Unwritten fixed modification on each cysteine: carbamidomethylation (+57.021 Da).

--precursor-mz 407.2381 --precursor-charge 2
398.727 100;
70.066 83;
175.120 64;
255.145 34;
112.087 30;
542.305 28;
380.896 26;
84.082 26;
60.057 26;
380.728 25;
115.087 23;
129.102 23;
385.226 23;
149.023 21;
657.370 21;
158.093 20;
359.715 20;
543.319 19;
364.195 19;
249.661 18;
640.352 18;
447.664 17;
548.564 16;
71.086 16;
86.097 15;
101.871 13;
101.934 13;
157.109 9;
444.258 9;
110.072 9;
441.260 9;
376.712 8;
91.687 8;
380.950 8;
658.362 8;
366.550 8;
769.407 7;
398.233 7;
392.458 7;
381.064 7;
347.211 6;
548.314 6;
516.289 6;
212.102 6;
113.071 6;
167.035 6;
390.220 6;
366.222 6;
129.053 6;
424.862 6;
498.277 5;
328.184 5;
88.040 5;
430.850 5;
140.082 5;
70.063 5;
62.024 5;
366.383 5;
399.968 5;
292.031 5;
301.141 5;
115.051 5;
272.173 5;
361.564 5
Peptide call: RNVATPR
ID confidence: 99%
Competing matches: none found
Modified residues: none
Chemical formula: C33H60N14O10
Precursor error: -0.0 ppm
Intensity explained: 42%
Cleavages seen: 5 of 6
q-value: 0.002
Peptide ends: one end was not made by the enzyme
Residues the ladder does not order: N2-V3
Annotated peaks: Imm-P (70.066), Imm-R-NH3 (112.087), y1-H2O (157.109), y1-NH3 (158.093), y1 (175.120), y2-NH3 (255.145), y2 (272.173), parent-H2O²⁺ (398.233), parent-NH3²⁺ (398.727), b4 (441.260), y4 (444.258), b5 (542.305), y6 (657.370)

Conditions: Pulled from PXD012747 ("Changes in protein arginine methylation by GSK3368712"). This one is from Homo sapiens. The peptides come from proteins digested with trypsin. Fragmentation method: HCD.